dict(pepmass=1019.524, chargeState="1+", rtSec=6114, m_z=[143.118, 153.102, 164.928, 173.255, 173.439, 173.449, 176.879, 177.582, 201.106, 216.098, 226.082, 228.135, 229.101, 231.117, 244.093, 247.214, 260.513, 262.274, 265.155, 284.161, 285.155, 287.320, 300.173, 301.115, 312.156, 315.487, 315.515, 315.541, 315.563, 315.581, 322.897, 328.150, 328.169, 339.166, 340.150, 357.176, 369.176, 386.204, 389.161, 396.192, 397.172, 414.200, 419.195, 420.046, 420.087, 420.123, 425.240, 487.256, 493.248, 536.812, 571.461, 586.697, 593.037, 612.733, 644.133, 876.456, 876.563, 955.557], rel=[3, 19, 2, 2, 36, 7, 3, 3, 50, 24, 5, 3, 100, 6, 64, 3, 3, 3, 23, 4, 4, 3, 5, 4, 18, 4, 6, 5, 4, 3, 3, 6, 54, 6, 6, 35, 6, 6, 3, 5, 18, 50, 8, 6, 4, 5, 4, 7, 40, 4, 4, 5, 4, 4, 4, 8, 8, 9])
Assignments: {"y2 +VF": 265.16, "y3 +M": 396.19, "y4 +P": 493.25, "b2 +NE": 244.09, "b3 +I": 357.18, "b4 +G": 414.20, "b4-NH3": 397.17, "a2": 216.10, "a4": 386.20, "internal PMV": 328.17}
Peptide call: NEIGIPMVF, 99%
Modifications: none
Molecular formula: C47H74N10O13S
Calculated monoisotopic mass: 1018.5158 Da
Share of listed intensity explained: 43%
Protein: DNA-directed RNA polymerase I subunit RPA1 (POLR1A, O95602)
Residues: 454-462
Taxon: Homo sapiens
Measured neutral mass: 1018.517 Da
Residues whose order the peaks leave open: N1-E2, V8-F9

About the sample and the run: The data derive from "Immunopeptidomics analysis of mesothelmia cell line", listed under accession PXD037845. Source species: Homo sapiens. Undigested sample; no protease applied. Spectra were acquired on Orbitrap Fusion.